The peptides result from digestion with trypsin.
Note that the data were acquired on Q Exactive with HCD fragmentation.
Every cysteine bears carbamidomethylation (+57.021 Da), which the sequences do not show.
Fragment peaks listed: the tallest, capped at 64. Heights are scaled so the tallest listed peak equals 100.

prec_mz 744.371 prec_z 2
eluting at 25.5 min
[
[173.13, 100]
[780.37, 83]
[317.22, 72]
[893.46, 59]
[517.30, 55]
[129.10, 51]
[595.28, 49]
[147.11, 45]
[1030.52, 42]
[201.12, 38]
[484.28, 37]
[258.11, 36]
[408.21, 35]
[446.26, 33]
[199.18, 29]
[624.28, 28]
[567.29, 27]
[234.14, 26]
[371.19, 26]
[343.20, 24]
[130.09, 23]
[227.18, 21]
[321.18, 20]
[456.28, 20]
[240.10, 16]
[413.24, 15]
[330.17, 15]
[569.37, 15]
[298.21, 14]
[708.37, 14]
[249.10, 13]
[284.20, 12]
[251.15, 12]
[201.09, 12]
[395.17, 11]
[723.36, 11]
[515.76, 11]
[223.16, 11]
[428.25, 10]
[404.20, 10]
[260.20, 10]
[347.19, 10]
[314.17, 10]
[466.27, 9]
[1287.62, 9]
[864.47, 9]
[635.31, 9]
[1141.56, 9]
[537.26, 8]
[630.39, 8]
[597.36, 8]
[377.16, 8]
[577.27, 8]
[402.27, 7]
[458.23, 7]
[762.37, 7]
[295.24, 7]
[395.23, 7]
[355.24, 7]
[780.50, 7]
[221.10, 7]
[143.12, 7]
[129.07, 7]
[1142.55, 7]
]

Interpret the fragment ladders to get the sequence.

Precursor m/z = 744.371, charge = 2+, neutral mass = 1486.727 Da.

From a start of water plus a proton (19.018), the y ions read from the C-terminal end:
y1 147.11: +128.09 = K
y2 234.14: +87.03 = S
y3 321.18: +87.04 = S
y4 408.21: +87.03 = S
y5 537.26: +129.05 = E
y6 624.28: +87.02 = S
y7 723.36: +99.08 = V
y8 780.37: +57.01 = G
y9 893.46: +113.09 = L/I
y10 1030.52: +137.06 = H
y12 1287.62: +257.10 = possibly A + W, or C(+57.02) + P, or E + Q (order not shown)
From: last y ion; to: whole peptide (MH+); difference: 200.11 = possibly L/I + S, or T + V (order not shown)

From a start of one proton (1.007), the b ions read from the N-terminal end:
b2 201.12: +200.11 = possibly L/I + S, or T + V (order not shown)
b3 330.17: +129.05 = E
b4 458.23: +128.06 = Q
b5 595.28: +137.05 = H
b6 708.37: +113.09 = L/I
b ion 864.47: +156.10 = possibly R, or G + V (order not shown)

That gives [200.11 Da]EQHLGVSESSSK; these steps do not settle the rest. Each L may be isoleucine.

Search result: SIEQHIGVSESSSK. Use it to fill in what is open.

SI weighs 200.116, for the gap of 200.11.
Its calculated mass is 1486.726 Da, and the precursor gives 1486.727.

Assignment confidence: confident
Interpreted peaks:
m/z 173.13: a2
m/z 780.37: y8
m/z 893.46: y9
m/z 129.10: y1-18
m/z 595.28: b5
m/z 147.11: y1
m/z 1030.52: y10
m/z 201.12: b2
m/z 258.11: int. EQ
m/z 408.21: y4
m/z 624.28: y6
m/z 567.29: a5
m/z 234.14: y2
m/z 371.19: int. IEQ
m/z 130.09: y1-17
m/z 321.18: y3
m/z 240.10: int. EQ-18
m/z 330.17: b3
m/z 708.37: b6
m/z 251.15: int. HI
m/z 395.17: int. EQH
m/z 723.36: y7
m/z 515.76: y10^2
m/z 223.16: int. HI-28
m/z 1287.62: y12
m/z 864.47: b8
m/z 635.31: y12-18^2
m/z 537.26: y5
m/z 377.16: int. EQH-18
m/z 577.27: b5-18
m/z 458.23: b4
m/z 762.37: y8-18